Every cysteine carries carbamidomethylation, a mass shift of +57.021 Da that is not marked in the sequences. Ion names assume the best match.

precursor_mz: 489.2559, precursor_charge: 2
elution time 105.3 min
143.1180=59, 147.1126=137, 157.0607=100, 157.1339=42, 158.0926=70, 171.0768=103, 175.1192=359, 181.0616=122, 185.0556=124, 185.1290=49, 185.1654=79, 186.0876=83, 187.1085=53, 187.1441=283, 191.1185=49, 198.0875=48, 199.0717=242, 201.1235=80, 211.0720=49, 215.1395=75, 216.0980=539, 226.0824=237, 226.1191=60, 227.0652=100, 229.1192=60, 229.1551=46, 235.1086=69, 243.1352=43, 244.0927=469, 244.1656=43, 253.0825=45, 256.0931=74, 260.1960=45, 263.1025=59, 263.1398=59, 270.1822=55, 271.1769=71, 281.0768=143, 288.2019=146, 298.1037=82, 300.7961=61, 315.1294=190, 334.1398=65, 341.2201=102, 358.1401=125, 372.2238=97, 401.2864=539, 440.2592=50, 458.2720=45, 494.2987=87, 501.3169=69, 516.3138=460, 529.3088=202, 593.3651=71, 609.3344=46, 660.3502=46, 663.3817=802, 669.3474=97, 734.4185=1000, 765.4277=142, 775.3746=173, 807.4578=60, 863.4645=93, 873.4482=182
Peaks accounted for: y1 175.1192 | y2 288.2019 | y3 401.2864 | y4 516.3138 | y5 663.3817 | y6 734.4185 | y7 863.4645 | b2 244.0927 | b3 315.1294 | y1-NH3 158.0926 | y2-NH3 271.1769 | b2-H2O 226.0824 | b2-NH3 227.0652 | b3-NH3 298.1037 | a2 216.0980 | internal DL-CO 201.1235 | internal DL 229.1192 | internal FD-CO 235.1086 | internal FD 263.1025 | internal AFD 334.1398
Suggested sequence: NEAFDLLR
P(correct): 0.99
Elemental formula: C43H68N12O14 | Cleavages seen: 7 of 7

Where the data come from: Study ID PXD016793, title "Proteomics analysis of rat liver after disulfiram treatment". The sample is from Rattus norvegicus. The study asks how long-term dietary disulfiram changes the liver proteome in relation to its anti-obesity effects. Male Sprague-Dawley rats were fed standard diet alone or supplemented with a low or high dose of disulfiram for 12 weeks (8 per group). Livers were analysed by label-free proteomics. Conditions of this sample: strain: Sprague-Dawley; material: liver; treatment: none (standard diet alone); dose: 0 mg/kg body weight; medium: standard diet; time: 12 weeks. The digestion used trypsin. Tandem mass spectra were obtained on Q Exactive by means of HCD fragmentation.